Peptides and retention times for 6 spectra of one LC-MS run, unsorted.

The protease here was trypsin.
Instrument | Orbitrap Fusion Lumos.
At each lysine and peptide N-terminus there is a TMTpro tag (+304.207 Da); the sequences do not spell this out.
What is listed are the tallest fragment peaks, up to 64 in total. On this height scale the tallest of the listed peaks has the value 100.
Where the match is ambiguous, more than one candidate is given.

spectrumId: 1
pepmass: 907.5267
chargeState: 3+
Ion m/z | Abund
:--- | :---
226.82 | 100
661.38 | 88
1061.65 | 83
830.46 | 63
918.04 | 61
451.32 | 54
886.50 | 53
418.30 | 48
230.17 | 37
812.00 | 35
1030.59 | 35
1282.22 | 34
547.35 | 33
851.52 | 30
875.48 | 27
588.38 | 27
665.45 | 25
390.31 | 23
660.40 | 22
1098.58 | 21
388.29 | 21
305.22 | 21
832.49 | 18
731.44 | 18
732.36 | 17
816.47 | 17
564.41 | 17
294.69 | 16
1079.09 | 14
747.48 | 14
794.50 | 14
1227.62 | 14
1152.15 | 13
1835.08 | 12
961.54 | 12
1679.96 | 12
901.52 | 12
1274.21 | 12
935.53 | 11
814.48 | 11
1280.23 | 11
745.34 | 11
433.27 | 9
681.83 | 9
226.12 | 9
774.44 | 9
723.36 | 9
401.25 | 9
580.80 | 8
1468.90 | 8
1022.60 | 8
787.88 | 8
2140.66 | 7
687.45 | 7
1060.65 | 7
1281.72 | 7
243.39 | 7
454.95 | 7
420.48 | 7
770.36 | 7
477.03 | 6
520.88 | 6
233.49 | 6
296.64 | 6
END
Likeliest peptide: IENPQPDEKPLGETLK 0.99
Fragment annotation: {"226.12": "PQ internal", "305.22": "tag ion", "390.31": "a1", "418.30": "b1", "451.32": "y1", "547.35": "b2", "564.41": "y2", "661.38": "b3", "665.45": "y3", "747.48": "y8^2+", "774.44": "PDEK internal", "794.50": "y4", "812.00": "y9^2+", "830.46": "b9^2+", "851.52": "y5", "886.50": "b5", "901.52": "precursor-H2O^3+", "918.04": "y11^2+", "935.53": "b11^2+", "1030.59": "y13^2+", "1061.65": "y7", "1079.09": "b14^2+", "1098.58": "b7", "1152.15": "y15^2+", "1227.62": "b8", "1835.08": "y11"}
RT: 64.9 min

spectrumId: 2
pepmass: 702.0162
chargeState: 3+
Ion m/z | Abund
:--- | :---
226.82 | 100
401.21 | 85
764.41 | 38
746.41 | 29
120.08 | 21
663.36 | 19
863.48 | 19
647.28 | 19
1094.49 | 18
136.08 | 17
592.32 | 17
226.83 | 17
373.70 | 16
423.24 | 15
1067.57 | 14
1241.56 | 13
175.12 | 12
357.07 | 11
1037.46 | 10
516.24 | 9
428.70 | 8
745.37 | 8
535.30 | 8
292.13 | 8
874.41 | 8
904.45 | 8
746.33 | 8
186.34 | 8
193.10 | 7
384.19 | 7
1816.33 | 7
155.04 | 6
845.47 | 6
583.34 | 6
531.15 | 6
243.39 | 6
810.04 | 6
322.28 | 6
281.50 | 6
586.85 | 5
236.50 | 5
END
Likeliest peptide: TEGATVFGYQVMDPER 0.99
Fragment annotation: {"120.08": "imm F", "136.08": "imm Y", "175.12": "y1", "292.13": "YQ internal", "384.19": "y3-NH3", "401.21": "y3", "428.70": "y7-H2O^2+", "516.24": "y4", "535.30": "b2", "592.32": "b3", "647.28": "y5", "663.36": "b4", "764.41": "b5", "845.47": "b6-H2O", "863.48": "b6", "874.41": "y7", "1037.46": "y8", "1067.57": "b8", "1094.49": "y9", "1241.56": "y10"}
RT: 73.9 min

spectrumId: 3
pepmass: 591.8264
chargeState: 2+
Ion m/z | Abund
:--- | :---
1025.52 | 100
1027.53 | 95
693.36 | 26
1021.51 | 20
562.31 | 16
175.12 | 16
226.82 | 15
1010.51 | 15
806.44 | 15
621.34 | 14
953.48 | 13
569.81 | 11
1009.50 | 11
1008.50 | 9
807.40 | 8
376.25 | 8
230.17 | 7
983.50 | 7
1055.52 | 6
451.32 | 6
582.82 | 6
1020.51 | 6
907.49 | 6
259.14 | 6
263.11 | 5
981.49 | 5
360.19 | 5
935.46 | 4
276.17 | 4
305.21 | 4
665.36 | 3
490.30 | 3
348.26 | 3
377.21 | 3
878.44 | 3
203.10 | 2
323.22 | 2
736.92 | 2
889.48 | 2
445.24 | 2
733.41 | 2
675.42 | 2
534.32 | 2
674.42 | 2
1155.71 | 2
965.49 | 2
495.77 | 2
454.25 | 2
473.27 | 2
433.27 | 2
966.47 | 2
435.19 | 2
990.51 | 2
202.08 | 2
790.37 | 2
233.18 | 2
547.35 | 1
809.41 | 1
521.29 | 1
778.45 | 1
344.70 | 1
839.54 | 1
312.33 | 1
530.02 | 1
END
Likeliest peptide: AGEMLTTR 0.99
Fragment annotation: {"175.12": "y1", "259.14": "y2-NH3", "276.17": "y2", "305.21": "tag ion", "348.26": "a1", "360.19": "y3-NH3", "376.25": "b1", "377.21": "y3", "433.27": "b2", "473.27": "y4-NH3", "490.30": "y4", "534.32": "a3", "562.31": "b3", "582.82": "precursor-H2O^2+", "621.34": "y5", "665.36": "a4", "693.36": "b4", "790.37": "y7-NH3", "806.44": "b5", "807.40": "y7", "889.48": "b6-H2O", "907.49": "b6"}
RT: 46.7 min

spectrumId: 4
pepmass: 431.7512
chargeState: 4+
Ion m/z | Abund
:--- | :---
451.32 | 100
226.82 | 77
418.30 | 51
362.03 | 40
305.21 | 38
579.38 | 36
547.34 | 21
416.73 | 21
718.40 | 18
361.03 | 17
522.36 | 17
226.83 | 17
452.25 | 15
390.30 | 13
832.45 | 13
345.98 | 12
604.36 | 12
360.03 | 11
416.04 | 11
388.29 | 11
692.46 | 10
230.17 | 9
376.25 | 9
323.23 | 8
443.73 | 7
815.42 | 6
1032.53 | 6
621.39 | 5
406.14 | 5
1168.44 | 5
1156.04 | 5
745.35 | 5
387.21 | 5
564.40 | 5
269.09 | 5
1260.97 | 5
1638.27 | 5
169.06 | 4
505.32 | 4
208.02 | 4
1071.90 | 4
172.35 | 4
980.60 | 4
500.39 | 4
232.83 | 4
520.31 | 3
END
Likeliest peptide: LEGNNAELGAK 0.99
Fragment annotation: {"305.21": "tag ion", "390.30": "a1", "418.30": "b1", "451.32": "y1", "522.36": "y2", "547.34": "b2", "579.38": "y3", "604.36": "b3", "692.46": "y4", "718.40": "b4", "815.42": "b5-NH3", "832.45": "b5", "1032.53": "b7"}
RT: 54.4 min

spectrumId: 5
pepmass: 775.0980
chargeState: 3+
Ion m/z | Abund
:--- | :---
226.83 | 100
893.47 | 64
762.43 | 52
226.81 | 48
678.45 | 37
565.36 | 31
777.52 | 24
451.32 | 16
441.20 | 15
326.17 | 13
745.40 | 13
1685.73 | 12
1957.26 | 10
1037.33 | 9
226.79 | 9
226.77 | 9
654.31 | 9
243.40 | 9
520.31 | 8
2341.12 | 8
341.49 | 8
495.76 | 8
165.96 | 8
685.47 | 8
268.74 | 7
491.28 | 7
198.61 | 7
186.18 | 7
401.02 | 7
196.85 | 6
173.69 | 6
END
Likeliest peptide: SQIEMPIDDNVVLNK 0.99
Fragment annotation: {"326.17": "PID internal", "441.20": "PIDD internal", "451.32": "y1", "520.31": "b2", "565.36": "y2", "654.31": "PIDDNV internal", "678.45": "y3", "762.43": "b4", "777.52": "y4", "893.47": "b5"}
RT: 78.2 min

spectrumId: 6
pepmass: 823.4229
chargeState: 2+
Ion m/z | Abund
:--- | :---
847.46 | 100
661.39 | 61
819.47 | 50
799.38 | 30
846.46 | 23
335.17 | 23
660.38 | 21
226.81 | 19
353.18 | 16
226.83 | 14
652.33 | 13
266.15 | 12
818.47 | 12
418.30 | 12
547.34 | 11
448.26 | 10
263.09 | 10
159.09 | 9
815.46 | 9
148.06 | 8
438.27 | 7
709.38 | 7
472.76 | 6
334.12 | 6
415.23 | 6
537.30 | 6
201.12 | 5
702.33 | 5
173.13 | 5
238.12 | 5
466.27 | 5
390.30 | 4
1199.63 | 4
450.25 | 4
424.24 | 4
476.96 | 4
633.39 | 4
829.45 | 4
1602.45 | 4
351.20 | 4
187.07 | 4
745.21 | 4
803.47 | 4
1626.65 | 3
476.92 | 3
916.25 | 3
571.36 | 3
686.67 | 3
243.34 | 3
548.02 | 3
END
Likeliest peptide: LENWPPASIADE 0.99
Fragment annotation: {"148.06": "y1", "159.09": "imm W", "173.13": "SI-CO internal", "187.07": "AD internal", "201.12": "SI internal", "263.09": "y2", "266.15": "PPA internal", "334.12": "y3", "353.18": "PPAS internal", "390.30": "a1", "418.30": "b1", "466.27": "PPASI internal", "537.30": "PPASIA internal", "547.34": "b2", "633.39": "a3", "661.39": "b3", "702.33": "y7", "799.38": "y8", "819.47": "a4", "829.45": "b4-H2O", "847.46": "b4", "1199.63": "b8"}
RT: 80.1 min